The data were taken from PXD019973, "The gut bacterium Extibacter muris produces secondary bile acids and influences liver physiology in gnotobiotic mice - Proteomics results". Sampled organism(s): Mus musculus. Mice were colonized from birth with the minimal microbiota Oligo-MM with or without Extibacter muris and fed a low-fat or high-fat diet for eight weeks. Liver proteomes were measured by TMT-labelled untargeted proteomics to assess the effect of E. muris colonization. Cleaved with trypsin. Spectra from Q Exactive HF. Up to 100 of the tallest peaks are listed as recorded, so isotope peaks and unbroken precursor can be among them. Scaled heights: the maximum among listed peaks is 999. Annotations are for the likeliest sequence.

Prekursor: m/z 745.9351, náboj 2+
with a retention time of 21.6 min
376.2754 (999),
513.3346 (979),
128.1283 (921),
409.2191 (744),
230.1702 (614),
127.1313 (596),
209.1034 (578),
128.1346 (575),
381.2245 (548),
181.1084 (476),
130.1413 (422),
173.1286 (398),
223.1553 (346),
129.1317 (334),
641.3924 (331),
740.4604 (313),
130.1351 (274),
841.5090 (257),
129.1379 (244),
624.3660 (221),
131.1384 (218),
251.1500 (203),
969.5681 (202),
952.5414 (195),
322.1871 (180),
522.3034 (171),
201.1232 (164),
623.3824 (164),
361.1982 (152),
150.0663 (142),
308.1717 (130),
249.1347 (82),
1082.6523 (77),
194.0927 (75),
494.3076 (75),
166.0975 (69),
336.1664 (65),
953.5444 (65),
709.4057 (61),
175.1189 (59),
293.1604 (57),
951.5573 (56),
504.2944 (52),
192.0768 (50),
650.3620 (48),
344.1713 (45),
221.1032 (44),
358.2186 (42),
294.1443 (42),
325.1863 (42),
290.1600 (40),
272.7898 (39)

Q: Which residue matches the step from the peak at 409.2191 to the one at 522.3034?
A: The gap amounts to 113.0843; the matching residue is leucine or isoleucine (L/I) at residue mass 113.0841.

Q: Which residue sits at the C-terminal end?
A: It is lysine (K).

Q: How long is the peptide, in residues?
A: The peptide is 11 residues long.

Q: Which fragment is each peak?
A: 376.28: y1 | 513.33: y2 | 128.13: tag reporter | 409.22: b4 | 230.17: whole tag | 127.13: tag reporter | 209.10: internal AH | 128.13: tag reporter | 381.22: a4 | 181.11: internal AH-CO | 130.14: tag reporter | 173.13: a2 | 223.16: internal HI-CO | 129.13: tag reporter | 641.39: y3 | 740.46: y4 | 130.14: tag reporter | 841.51: y5 | 129.14: tag reporter | 624.37: y3-NH3 | 131.14: tag reporter | 251.15: internal HI | 969.57: y6 | 952.54: y6-NH3 | 322.19: internal AHI | 522.30: b5 | 201.12: b2 | 623.38: y3-H2O | 308.17: internal VAH | 1082.65: y7 | 494.31: a5 | 953.54: y6-NH3 13C | 951.56: y6-H2O | 504.29: b5-H2O | 650.36: b6

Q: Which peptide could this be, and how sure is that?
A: TVAHIQTVQHK(+229.16)
Confidence: very high
Other contenders: none found

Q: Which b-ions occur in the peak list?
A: b2, b4, b5 and b6.

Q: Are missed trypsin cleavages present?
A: No, none.